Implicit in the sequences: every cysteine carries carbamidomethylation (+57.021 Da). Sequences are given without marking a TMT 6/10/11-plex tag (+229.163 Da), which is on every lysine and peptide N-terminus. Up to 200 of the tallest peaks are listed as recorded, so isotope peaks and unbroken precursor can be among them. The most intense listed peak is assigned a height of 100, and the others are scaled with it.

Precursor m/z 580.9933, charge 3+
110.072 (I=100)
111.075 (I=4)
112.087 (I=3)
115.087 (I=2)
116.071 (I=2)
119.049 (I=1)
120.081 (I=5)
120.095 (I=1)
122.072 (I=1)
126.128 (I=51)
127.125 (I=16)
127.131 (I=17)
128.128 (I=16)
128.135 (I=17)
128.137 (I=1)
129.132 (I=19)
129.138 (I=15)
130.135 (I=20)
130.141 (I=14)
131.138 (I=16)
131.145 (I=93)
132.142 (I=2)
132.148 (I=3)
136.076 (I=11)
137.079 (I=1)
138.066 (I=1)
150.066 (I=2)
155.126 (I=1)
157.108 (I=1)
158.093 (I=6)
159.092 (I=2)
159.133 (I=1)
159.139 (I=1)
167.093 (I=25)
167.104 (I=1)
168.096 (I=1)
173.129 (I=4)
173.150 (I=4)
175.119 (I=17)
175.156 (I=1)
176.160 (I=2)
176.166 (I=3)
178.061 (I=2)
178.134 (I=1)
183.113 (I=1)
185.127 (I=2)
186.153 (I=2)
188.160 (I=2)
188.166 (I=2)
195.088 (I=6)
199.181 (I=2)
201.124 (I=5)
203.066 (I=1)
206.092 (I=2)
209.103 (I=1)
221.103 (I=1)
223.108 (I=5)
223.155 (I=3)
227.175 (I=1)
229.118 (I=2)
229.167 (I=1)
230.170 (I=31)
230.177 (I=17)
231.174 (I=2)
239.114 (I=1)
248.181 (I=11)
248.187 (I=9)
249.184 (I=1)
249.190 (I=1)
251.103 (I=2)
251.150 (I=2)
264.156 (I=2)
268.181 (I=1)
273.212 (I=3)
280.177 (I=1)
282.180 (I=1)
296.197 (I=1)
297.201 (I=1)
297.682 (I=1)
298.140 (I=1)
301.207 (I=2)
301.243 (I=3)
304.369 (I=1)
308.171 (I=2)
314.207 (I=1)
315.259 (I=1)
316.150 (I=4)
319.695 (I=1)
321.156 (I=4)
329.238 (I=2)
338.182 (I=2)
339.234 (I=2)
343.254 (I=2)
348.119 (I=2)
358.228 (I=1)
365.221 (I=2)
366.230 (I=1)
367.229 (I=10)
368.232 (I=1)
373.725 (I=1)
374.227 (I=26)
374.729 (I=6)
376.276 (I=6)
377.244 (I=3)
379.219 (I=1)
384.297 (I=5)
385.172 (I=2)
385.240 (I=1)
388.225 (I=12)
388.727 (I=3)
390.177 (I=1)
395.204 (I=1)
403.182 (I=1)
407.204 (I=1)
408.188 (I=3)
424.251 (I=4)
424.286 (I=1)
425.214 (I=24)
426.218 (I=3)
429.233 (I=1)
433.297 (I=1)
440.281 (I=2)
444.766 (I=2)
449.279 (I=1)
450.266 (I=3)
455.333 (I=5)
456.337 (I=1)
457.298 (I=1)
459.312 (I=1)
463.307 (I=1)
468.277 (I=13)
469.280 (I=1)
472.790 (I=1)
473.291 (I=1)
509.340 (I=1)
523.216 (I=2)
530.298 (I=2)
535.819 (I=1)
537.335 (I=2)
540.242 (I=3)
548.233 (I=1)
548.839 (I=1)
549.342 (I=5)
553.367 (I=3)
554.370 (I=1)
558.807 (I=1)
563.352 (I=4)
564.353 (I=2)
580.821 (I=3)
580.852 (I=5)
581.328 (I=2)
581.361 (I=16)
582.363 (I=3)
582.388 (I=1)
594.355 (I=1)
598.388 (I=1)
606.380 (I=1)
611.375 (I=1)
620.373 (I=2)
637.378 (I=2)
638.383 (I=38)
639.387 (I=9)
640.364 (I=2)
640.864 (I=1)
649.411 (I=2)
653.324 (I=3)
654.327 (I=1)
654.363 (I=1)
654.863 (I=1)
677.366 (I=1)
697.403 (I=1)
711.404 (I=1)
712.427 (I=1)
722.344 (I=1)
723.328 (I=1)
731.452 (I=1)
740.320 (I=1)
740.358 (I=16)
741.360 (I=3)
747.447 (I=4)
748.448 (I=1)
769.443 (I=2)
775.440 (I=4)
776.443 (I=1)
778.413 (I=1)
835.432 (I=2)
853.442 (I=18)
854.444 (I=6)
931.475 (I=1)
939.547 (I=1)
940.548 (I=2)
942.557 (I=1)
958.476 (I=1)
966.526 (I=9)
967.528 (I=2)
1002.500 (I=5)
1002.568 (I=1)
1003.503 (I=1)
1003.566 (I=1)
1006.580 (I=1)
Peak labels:
175.12  y1 +R
338.18  y2 +Y
425.21  y3 +S
540.24  y4 +D
653.32  y5 +L
740.36  y6 +S
853.44  y7 +L
966.53  y8 +L
367.23  b1 +H
468.28  b2 +T
638.38  b4 +LG
319.70  b4 2+
775.44  b5 +H
388.23  b5 2+
444.77  b6 2+ +L
157.11  y1-H2O
158.09  y1-NH3
321.16  y2-NH3
407.20  y3-H2O
408.19  y3-NH3
523.22  y4-NH3
722.34  y6-H2O
723.33  y6-NH3
835.43  y7-H2O
450.27  b2-H2O
563.35  b3-H2O
282.18  b3-H2O 2+
620.37  b4-H2O
379.22  b5-H2O 2+
535.82  b8-H2O 2+
339.23  a1
440.28  a2
553.37  a3
747.45  a5
167.09  int(GH-CO)
173.13  int(LS-CO)
183.11  int(LS-H2O)
195.09  int(GH)
199.18  int(LL-CO)
201.12  int(LS)
203.07  int(DS)
223.11  int(SY-CO)
223.16  int(HL-CO)
227.18  int(LL)
229.12  int(LD)
251.10  int(SY)
251.15  int(HL)
296.20  int(LLS-H2O)
298.14  int(SLD-H2O)
308.17  int(LGH)
314.21  int(LLS)
316.15  int(SLD)
403.18  int(SLDS)
429.23  int(LSLD)
110.07  imm. H
112.09  imm. R-NH3
136.08  imm. Y
230.17  cleaved tag
126.13  tag reporter
127.13  tag reporter
127.13  tag reporter
128.13  tag reporter
128.14  tag reporter
128.14  tag reporter
129.13  tag reporter
129.14  tag reporter
130.14  tag reporter
130.14  tag reporter
131.14  tag reporter
131.15  tag reporter
111.08  imm. H isotope
132.14  tag reporter isotope
132.15  tag reporter isotope
137.08  imm. Y isotope
168.10  int(GH-CO) isotope
231.17  cleaved tag isotope
368.23  b1 isotope
388.73  b5 2+ isotope
426.22  y3 isotope
469.28  b2 isotope
554.37  a3 isotope
564.35  b3-H2O isotope
639.39  b4 isotope
654.33  y5 isotope
741.36  y6 isotope
748.45  a5 isotope
776.44  b5 isotope
854.44  y7 isotope
967.53  y8 isotope
Interpretation: HTLGHLLSLDSYR (confidence 0.99)
PTMs: only the fixed ones | Monoisotopic mass: 1739.9522 Da | Precursor mass error: +3.4 ppm | Explained intensity: 74% | Bond coverage: 11 of 12 | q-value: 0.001 | Protein: Procollagen-lysine,2-oxoglutarate 5-dioxygenase 1 (PLOD1, Q02809) | Location: 500-512 | Species: Homo sapiens | Precursor neutral mass: 1739.958 Da | Order not fixed by the main ion series: L3-G4

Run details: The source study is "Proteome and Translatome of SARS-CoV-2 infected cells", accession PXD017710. Taxon: Homo sapiens. Conditions of this sample: run type: fraction series; material: cells; fraction: 8. Digestion of the proteins employed trypsin. Mass spectrometer Q Exactive HF, fragmentation HCD.